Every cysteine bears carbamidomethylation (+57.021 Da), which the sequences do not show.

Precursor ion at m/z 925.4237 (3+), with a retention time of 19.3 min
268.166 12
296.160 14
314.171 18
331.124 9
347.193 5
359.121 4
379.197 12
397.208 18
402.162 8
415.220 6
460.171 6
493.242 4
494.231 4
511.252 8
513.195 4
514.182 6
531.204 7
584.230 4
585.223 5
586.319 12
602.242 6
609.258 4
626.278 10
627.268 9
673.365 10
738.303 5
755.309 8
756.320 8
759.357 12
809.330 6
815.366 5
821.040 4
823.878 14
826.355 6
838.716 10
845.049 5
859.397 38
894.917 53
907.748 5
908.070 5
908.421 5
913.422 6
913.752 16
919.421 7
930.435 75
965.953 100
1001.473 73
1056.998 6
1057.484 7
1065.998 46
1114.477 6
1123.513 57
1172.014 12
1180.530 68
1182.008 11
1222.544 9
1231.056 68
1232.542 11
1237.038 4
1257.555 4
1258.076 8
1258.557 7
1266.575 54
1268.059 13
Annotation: 296.160 -> b3-H2O | 314.171 -> b3 | 331.124 -> internal TND | 347.193 -> y3 | 359.121 -> internal NDE | 397.208 -> b4-H2O | 402.162 -> internal ATND | 415.220 -> b4 | 460.171 -> internal TNDE | 511.252 -> b5-H2O | 586.319 -> y6 | 626.278 -> b6-H2O | 627.268 -> b6-NH3 | 759.357 -> y14 2+ | 815.366 -> y15-NH3 2+ | 821.040 -> y24 3+ | 823.878 -> y15 2+ | 826.355 -> b8-H2O | 859.397 -> y16 2+ | 894.917 -> y17 2+ | 919.421 -> precursor-H2O 3+ | 930.435 -> y18 2+ | 965.953 -> y19 2+ | 1001.473 -> y20 2+ | 1056.998 -> y21-H2O 2+ | 1057.484 -> b11 | 1065.998 -> y21 2+ | 1123.513 -> y22 2+ | 1172.014 -> y23-NH3 2+ | 1180.530 -> y23 2+ | 1222.544 -> y24-NH3 2+ | 1231.056 -> y24 2+ | 1257.555 -> b13 | 1266.575 -> y25 2+
Suggested sequence: ELATNDEAAAAAEAEERETESPAAEAK (99%)
Mods: none
Formula: C112H180N32O50
Backbone bonds with an ion: 14 of 26
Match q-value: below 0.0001
Source protein: Uncharacterized protein (MXAN_5190, Q1D1Y0)
Protein's organism: Myxococcus xanthus
Precursor neutral mass: 2773.249 Da

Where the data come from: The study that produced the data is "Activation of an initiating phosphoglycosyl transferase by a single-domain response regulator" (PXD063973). The sample material stems from Myxococcus xanthus DK 1622. Sample details: strain: DK1622 background; material: cells. Digested with trypsin. Which instrument and fragmentation? Orbitrap Exploris 480 and HCD.